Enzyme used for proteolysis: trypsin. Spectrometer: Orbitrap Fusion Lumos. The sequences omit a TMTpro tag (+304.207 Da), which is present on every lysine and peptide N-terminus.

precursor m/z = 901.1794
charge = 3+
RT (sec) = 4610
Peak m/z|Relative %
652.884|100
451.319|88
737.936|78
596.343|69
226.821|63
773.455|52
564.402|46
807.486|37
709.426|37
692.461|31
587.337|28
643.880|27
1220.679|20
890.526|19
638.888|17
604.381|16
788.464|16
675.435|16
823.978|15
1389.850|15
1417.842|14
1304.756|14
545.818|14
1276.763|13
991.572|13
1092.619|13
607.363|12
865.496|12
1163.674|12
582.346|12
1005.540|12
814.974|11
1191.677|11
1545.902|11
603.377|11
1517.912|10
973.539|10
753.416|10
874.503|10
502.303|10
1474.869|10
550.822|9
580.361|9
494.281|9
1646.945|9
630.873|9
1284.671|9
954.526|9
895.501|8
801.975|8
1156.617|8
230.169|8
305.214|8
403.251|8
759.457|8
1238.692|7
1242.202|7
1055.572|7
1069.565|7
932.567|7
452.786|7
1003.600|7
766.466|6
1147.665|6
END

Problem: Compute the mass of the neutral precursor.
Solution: Take the m/z, subtract 1.00728, multiply what remains by 3, and you get 2700.516 Da.

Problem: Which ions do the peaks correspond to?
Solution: 451.32 y1 +K | 564.40 y2 +L | 692.46 y3 +Q | 807.49 y4 +D | 954.53 y5 +M[+15.9949] | 1055.57 y6 +T | 1156.62 y7 +T | 1284.67 y9 +GA | 932.57 b5 | 1003.60 b6 +A | 502.30 b6^2 | 545.82 b7^2 +S | 1191.68 b8 +T | 596.34 b8^2 | 1304.76 b9 +L | 652.88 b9^2 | 1417.84 b10 +L | 709.43 b10^2 | 1474.87 b11 +G | 737.94 b11^2 | 1545.90 b12 +A | 773.46 b12^2 | 1646.95 b13 +T | 823.98 b13^2 | 874.50 b14^2 +T | 1005.54 b16^2 +M[+15.9949]D | 1069.57 b17^2 +Q | 675.44 y3-17 | 890.53 y5-64 | 991.57 y6-64 | 1092.62 y7-64 | 1220.68 y9-64 | 587.34 b8-18^2 | 643.88 b9-18^2 | 814.97 b13-18^2 | 865.50 b14-18^2 | 1276.76 a9 | 1389.85 a10 | 1517.91 a12 | 895.50 parent-17^3 | 305.21 cleaved tag

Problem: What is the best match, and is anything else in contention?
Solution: RQPFVASTLLGATTM[+15.9949]DQLK
Est. probability: 99%

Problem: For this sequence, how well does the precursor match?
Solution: The error is +1.3 ppm, given a calculated m/z of 901.1783.

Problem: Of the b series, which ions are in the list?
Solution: b5, b6, b7, b8, b9, b10, b11, b12, b13, b14, b16 and b17.